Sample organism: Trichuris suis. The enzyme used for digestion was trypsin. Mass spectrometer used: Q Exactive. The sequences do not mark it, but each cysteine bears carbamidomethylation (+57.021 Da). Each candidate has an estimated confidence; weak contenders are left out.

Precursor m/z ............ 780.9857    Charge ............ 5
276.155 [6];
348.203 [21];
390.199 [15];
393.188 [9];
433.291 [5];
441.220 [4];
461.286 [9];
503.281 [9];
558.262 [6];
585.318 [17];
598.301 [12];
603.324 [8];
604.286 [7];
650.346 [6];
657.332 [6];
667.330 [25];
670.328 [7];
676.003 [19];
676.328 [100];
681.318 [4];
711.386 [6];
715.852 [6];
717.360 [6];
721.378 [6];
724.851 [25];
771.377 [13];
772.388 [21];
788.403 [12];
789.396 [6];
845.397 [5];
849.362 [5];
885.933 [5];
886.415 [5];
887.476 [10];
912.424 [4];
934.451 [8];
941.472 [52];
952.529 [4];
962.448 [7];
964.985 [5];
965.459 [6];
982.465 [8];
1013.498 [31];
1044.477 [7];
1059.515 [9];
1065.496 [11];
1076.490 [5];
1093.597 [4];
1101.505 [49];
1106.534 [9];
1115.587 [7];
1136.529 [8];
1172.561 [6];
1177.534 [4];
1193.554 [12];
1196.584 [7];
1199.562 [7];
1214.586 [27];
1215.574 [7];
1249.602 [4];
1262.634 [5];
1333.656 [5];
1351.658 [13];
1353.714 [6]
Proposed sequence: RSGEQVNYTTGPIVWGEPGTN[+0.9840]GQHAFYQLIHQGTR at M+1 [high, 85%]; alternatively RSGEQVNYTTGPIVWGEPGTNGQ[+0.9840]HAFYQLIHQGTR at M+1 [very low, 5%]
Formula: C172H255N51O54 | Monoisotopic mass: 3898.8775 Da | Intensity explained: 26% | Protein: Glucose-6-phosphate isomerase (M513_06373, A0A085M671) | Location: 516-550 | Taxon: Trichuris suis | Neutral mass: 3899.892 Da (M+1 peak) | Stretches of unproven order: R1-Q5, P12-V14, G16-E17, G19-T20, N21-Q23, H24-F26, Q28-L29, H31-R35
Fragment assignments (top candidate):
276.155 [6] (unknown);
348.203 [21] (unknown);
390.199 [15] (unknown);
393.188 [9] (unknown);
433.291 [5] (unknown);
441.220 [4] (unknown);
461.286 [9] (unknown);
503.281 [9] (unknown);
558.262 [6] (b5);
585.318 [17] (unknown);
598.301 [12] (y5);
603.324 [8] (unknown);
604.286 [7] (unknown);
650.346 [6] (unknown);
657.332 [6] (b6);
667.330 [25] (unknown);
670.328 [7] (unknown);
676.003 [19] (y18+++);
676.328 [100] (unknown);
681.318 [4] (unknown);
711.386 [6] (y6);
715.852 [6] (unknown);
717.360 [6] (unknown);
721.378 [6] (unknown);
724.851 [25] (unknown);
771.377 [13] (b7);
772.388 [21] (b7 isotope);
788.403 [12] (unknown);
789.396 [6] (unknown);
845.397 [5] (unknown);
849.362 [5] (unknown);
885.933 [5] (y15++);
886.415 [5] (unknown);
887.476 [10] (unknown);
912.424 [4] (unknown);
934.451 [8] (b8);
941.472 [52] (unknown);
952.529 [4] (y8);
962.448 [7] (unknown);
964.985 [5] (y17++);
965.459 [6] (unknown);
982.465 [8] (unknown);
1013.498 [31] (y18++);
1044.477 [7] (unknown);
1059.515 [9] (unknown);
1065.496 [11] (b20++);
1076.490 [5] (unknown);
1093.597 [4] (unknown);
1101.505 [49] (unknown);
1106.534 [9] (y20++);
1115.587 [7] (y9);
1136.529 [8] (b10);
1172.561 [6] (unknown);
1177.534 [4] (unknown);
1193.554 [12] (b11);
1196.584 [7] (unknown);
1199.562 [7] (y21++);
1214.586 [27] (unknown);
1215.574 [7] (b23++);
1249.602 [4] (unknown);
1262.634 [5] (unknown);
1333.656 [5] (unknown);
1351.658 [13] (unknown);
1353.714 [6] (unknown)